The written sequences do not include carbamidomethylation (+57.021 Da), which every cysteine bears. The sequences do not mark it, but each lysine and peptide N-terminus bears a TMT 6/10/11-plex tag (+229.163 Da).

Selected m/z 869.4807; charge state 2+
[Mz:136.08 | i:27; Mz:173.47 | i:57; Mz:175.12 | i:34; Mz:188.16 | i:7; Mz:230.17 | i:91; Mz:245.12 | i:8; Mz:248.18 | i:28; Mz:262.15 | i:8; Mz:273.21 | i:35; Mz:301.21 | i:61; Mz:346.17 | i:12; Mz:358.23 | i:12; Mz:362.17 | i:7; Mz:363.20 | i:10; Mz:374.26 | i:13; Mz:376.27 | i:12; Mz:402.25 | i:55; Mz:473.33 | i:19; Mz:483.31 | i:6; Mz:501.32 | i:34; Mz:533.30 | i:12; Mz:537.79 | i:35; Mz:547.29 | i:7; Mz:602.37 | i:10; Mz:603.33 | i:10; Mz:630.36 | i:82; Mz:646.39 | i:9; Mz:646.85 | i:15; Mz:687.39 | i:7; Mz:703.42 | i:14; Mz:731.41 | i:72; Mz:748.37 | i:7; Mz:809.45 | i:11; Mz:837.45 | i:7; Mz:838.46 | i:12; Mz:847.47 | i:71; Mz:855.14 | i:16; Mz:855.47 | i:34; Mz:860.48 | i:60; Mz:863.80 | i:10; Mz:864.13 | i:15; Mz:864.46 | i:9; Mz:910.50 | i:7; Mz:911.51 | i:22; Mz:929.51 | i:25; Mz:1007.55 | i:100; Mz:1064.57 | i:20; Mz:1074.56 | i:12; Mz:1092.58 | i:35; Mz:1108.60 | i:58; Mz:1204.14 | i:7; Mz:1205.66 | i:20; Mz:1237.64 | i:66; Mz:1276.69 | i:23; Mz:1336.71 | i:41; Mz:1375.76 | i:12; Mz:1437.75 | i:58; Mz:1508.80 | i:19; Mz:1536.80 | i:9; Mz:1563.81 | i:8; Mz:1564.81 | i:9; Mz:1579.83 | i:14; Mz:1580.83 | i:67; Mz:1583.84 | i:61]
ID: ATVETPTYIAVTSR [99%]
Modifications: only the fixed ones | Calculated monoisotopic mass: 1736.9512 Da | Cleavages seen: 13 of 13 | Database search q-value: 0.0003 | Observed mass: 1736.947 Da
Identified fragments:
[Mz:136.08 | i:27 | assignment:Y immonium; Mz:173.47 | i:57 | assignment:n/a; Mz:175.12 | i:34 | assignment:y1; Mz:188.16 | i:7 | assignment:n/a; Mz:230.17 | i:91 | assignment:whole tag; Mz:245.12 | i:8 | assignment:y2-NH3; Mz:248.18 | i:28 | assignment:n/a; Mz:262.15 | i:8 | assignment:y2; Mz:273.21 | i:35 | assignment:a1; Mz:301.21 | i:61 | assignment:b1; Mz:346.17 | i:12 | assignment:y3-NH3; Mz:358.23 | i:12 | assignment:n/a; Mz:362.17 | i:7 | assignment:int(PTY); Mz:363.20 | i:10 | assignment:y3; Mz:374.26 | i:13 | assignment:a2; Mz:376.27 | i:12 | assignment:n/a; Mz:402.25 | i:55 | assignment:b2; Mz:473.33 | i:19 | assignment:a3; Mz:483.31 | i:6 | assignment:b3-H2O; Mz:501.32 | i:34 | assignment:b3; Mz:533.30 | i:12 | assignment:y5; Mz:537.79 | i:35 | assignment:n/a; Mz:547.29 | i:7 | assignment:n/a; Mz:602.37 | i:10 | assignment:a4; Mz:603.33 | i:10 | assignment:n/a; Mz:630.36 | i:82 | assignment:b4; Mz:646.39 | i:9 | assignment:y6; Mz:646.85 | i:15 | assignment:n/a; Mz:687.39 | i:7 | assignment:n/a; Mz:703.42 | i:14 | assignment:a5; Mz:731.41 | i:72 | assignment:b5; Mz:748.37 | i:7 | assignment:n/a; Mz:809.45 | i:11 | assignment:y7; Mz:837.45 | i:7 | assignment:n/a; Mz:838.46 | i:12 | assignment:n/a; Mz:847.47 | i:71 | assignment:n/a; Mz:855.14 | i:16 | assignment:n/a; Mz:855.47 | i:34 | assignment:n/a; Mz:860.48 | i:60 | assignment:p-H2O^2; Mz:863.80 | i:10 | assignment:n/a; Mz:864.13 | i:15 | assignment:n/a; Mz:864.46 | i:9 | assignment:n/a; Mz:910.50 | i:7 | assignment:y8; Mz:911.51 | i:22 | assignment:b7-H2O; Mz:929.51 | i:25 | assignment:b7; Mz:1007.55 | i:100 | assignment:y9; Mz:1064.57 | i:20 | assignment:a8; Mz:1074.56 | i:12 | assignment:b8-H2O; Mz:1092.58 | i:35 | assignment:b8; Mz:1108.60 | i:58 | assignment:y10; Mz:1204.14 | i:7 | assignment:n/a; Mz:1205.66 | i:20 | assignment:b9; Mz:1237.64 | i:66 | assignment:y11; Mz:1276.69 | i:23 | assignment:b10; Mz:1336.71 | i:41 | assignment:y12; Mz:1375.76 | i:12 | assignment:b11; Mz:1437.75 | i:58 | assignment:y13; Mz:1508.80 | i:19 | assignment:n/a; Mz:1536.80 | i:9 | assignment:n/a; Mz:1563.81 | i:8 | assignment:n/a; Mz:1564.81 | i:9 | assignment:n/a; Mz:1579.83 | i:14 | assignment:n/a; Mz:1580.83 | i:67 | assignment:n/a; Mz:1583.84 | i:61 | assignment:n/a]

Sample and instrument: Organism: Thermochaetoides thermophila. The sample: strain: CGMCC 3.17990; material: mycelium; medium: CCM medium; time: 3 days growth; temperature: 30, 50 and 55 °C mixed in one TMT set; fraction: 8. Protease for the digest: trypsin. Mass spectrometer Q Exactive Plus, fragmentation HCD.